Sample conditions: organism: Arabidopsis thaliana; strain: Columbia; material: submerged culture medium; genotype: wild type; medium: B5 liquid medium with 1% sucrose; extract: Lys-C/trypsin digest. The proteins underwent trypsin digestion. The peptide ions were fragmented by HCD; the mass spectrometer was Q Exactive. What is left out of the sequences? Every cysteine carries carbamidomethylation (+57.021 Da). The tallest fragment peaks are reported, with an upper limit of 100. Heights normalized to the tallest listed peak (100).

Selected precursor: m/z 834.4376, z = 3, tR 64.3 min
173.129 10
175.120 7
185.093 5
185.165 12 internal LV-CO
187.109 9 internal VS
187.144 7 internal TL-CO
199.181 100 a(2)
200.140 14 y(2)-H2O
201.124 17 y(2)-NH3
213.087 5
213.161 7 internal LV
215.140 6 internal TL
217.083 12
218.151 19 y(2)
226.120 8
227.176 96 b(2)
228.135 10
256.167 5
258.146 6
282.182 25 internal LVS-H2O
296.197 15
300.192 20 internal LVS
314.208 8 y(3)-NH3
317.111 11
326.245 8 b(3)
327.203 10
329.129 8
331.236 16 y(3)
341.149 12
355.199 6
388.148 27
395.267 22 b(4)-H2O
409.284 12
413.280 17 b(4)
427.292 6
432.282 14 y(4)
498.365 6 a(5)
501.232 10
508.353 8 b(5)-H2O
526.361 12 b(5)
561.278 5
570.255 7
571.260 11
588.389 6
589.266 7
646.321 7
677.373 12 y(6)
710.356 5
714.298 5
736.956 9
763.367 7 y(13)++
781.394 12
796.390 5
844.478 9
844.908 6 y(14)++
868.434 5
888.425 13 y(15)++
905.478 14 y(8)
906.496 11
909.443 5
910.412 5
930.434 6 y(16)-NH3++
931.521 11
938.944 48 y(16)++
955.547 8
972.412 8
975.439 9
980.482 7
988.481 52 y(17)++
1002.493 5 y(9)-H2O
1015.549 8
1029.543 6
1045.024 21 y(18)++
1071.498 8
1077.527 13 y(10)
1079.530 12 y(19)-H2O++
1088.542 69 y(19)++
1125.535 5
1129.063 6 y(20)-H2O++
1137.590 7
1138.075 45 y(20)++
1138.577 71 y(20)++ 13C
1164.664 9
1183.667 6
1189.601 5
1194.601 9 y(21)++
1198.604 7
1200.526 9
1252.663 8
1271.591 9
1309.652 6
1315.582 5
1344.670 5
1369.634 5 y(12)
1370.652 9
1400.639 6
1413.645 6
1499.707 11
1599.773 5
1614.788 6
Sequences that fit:
1) LLVSLVTSYRYEGDEVNMTLAK (0.99)
Monoisotopic mass: 2500.2883 Da; Mass error: +1.1 ppm; Share of listed intensity explained: 64%; Cleavages seen: 16 of 21